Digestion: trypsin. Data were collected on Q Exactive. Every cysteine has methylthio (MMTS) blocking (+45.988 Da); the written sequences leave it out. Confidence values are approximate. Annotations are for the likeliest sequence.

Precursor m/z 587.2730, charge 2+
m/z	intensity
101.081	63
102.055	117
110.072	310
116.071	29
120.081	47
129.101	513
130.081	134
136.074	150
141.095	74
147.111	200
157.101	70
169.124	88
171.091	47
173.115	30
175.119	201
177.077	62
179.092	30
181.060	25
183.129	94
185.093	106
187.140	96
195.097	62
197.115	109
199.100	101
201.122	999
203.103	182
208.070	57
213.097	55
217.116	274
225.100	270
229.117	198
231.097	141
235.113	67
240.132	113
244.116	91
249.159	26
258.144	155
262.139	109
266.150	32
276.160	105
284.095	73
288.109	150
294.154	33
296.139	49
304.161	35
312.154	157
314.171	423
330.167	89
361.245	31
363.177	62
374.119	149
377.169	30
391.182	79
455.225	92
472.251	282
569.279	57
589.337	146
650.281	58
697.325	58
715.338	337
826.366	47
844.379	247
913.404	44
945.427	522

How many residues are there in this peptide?
Peptide length = 10 residues.

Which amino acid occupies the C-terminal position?
R, that is, arginine.

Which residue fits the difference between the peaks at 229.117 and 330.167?
With a residue mass of 101.048, threonine (T) matches the gap of 101.050.

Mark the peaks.
- 175.119: y1
- 304.161: y2
- 472.251: y4
- 715.338: y6
- 844.379: y7
- 945.427: y8
- 229.117: b2
- 330.167: b3
- 455.225: y4-NH3
- 697.325: y6-H2O
- 826.366: y7-H2O
- 312.154: b3-H2O
- 201.122: a2
- 102.055: immonium E

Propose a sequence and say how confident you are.
DITEENPAER
Estimated confidence: very high
Close rivals: none in contention

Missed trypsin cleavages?
The peptide contains none.

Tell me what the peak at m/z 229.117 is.
That's b2 at m/z 229.117, in other words the first 2 residues (DI), charge 1+.

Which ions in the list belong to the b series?
b2 and b3.

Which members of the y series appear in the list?
y1, y2, y4, y6, y7 and y8.